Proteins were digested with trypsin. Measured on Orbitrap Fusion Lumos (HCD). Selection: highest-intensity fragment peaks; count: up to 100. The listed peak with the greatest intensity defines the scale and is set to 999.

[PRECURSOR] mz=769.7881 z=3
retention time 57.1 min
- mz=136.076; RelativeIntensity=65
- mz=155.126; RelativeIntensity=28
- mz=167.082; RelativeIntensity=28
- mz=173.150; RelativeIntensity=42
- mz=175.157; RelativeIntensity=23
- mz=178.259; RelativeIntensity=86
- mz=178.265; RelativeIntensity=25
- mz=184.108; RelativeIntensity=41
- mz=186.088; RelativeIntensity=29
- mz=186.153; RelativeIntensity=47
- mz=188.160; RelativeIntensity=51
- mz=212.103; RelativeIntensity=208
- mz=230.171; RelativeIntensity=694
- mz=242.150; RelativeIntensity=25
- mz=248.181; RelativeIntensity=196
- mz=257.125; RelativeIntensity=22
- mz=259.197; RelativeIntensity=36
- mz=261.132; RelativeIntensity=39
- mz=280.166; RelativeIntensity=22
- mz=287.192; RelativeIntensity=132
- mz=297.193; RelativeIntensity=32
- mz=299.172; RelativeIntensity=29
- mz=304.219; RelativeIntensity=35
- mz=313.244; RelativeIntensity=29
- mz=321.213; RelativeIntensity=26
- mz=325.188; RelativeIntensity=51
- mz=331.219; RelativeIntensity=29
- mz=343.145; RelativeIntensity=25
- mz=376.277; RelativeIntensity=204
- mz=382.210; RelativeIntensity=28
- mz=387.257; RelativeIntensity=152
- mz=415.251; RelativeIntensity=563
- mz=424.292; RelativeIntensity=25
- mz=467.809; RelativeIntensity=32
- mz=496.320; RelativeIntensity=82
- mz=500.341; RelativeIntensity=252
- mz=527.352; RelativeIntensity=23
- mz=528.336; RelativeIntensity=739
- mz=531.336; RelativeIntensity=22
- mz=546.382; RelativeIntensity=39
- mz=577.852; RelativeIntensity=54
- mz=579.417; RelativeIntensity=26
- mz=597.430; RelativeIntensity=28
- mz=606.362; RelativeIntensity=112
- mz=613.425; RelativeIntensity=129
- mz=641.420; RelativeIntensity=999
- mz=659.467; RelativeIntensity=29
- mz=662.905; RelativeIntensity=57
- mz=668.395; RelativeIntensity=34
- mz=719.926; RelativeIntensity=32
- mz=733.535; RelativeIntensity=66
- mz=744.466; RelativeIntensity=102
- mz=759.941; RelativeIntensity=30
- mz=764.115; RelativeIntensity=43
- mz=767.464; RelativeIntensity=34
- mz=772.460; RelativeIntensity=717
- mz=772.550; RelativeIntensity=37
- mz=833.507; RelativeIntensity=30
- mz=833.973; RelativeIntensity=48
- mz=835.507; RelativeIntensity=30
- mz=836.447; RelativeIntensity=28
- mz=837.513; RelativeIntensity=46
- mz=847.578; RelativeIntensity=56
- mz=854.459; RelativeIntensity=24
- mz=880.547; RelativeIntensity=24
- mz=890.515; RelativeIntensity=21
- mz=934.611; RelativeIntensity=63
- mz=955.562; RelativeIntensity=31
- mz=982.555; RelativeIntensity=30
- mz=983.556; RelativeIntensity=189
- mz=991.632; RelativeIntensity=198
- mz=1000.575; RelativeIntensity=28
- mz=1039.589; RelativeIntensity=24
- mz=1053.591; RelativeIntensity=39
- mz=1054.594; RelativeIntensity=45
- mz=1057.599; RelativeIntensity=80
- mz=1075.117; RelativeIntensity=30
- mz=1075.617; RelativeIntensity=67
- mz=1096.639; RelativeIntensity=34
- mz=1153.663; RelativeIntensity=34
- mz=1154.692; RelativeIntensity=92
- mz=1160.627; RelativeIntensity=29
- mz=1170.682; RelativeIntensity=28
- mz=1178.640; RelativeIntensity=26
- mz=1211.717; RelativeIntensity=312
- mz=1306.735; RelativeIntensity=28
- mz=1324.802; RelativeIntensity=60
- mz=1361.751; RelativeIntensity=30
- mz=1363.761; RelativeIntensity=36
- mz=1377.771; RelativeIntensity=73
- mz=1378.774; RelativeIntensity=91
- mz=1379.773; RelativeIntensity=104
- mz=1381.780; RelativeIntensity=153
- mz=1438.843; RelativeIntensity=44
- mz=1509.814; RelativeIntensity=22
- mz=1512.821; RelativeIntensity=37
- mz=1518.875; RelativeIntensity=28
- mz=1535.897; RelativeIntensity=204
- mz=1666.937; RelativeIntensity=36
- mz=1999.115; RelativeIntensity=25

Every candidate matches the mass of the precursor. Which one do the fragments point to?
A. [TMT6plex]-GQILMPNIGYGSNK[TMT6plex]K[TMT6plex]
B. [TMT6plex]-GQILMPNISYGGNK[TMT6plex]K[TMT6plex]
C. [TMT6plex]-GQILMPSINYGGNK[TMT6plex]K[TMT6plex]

[TMT6plex]-GQILMPNIGYGSNK[TMT6plex]K[TMT6plex], candidate A. b and y ions with a match: 28 for A, 21 for B and 15 for C.

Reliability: 99%
Explained peaks: 376.277 -> y1; 733.535 -> y2; 847.578 -> y3; 424.292 -> y3²⁺; 934.611 -> y4; 467.809 -> y4²⁺; 991.632 -> y5; 496.320 -> y5²⁺; 1154.692 -> y6; 577.852 -> y6²⁺; 1211.717 -> y7; 606.362 -> y7²⁺; 1324.802 -> y8; 662.905 -> y8²⁺; 1438.843 -> y9; 719.926 -> y9²⁺; 1535.897 -> y10; 1666.937 -> y11; 833.973 -> y11²⁺; 890.515 -> y12²⁺; 287.192 -> b1; 415.251 -> b2; 528.336 -> b3; 641.420 -> b4; 772.460 -> b5; 983.556 -> b7; 1096.639 -> b8; 1153.663 -> b9; 1518.875 -> y10-NH3; 759.941 -> y10-NH3²⁺; 259.197 -> a1; 387.257 -> a2; 500.341 -> a3; 613.425 -> a4; 744.466 -> a5; 955.562 -> a7; 764.115 -> precursor-NH3³⁺; 184.108 -> int(PN-CO); 212.103 -> int(PN); 242.150 -> int(QI); 325.188 -> int(PNI); 343.145 -> int(MPN); 382.210 -> int(PNIG); 136.076 -> immonium Y; 230.171 -> intact tag